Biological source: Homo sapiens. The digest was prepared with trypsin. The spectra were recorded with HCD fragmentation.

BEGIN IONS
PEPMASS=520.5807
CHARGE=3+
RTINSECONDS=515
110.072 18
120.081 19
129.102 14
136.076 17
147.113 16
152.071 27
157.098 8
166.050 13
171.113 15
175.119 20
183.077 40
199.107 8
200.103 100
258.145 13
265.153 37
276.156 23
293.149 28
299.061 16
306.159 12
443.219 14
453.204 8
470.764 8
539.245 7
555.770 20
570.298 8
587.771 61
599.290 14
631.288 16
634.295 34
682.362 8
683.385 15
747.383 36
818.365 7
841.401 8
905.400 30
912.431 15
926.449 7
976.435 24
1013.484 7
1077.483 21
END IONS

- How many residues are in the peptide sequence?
  It contains 14 residues.

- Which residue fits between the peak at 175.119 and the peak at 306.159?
  They sit 131.040 apart, and that matches methionine (M) (residue mass 131.040).

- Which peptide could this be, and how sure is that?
  AQVSPTASDM(+15.99)LHMR
Assignment confidence: firm

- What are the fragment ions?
  175.119 = y1, 306.159 = y2, 443.219 = y3, 818.365 = y6, 905.400 = y7, 453.204 = y7^2, 976.435 = y8, 1077.483 = y9, 539.245 = y9^2, 587.771 = y10^2, 631.288 = y11^2, 200.103 = b2, 841.401 = y7-CH4SO, 912.431 = y8-CH4SO, 1013.484 = y9-CH4SO, 555.770 = y10-CH4SO^2, 599.290 = y11-CH4SO^2, 183.077 = b2-NH3, 171.113 = internal PT-CO, 199.107 = internal PT, 110.072 = immonium H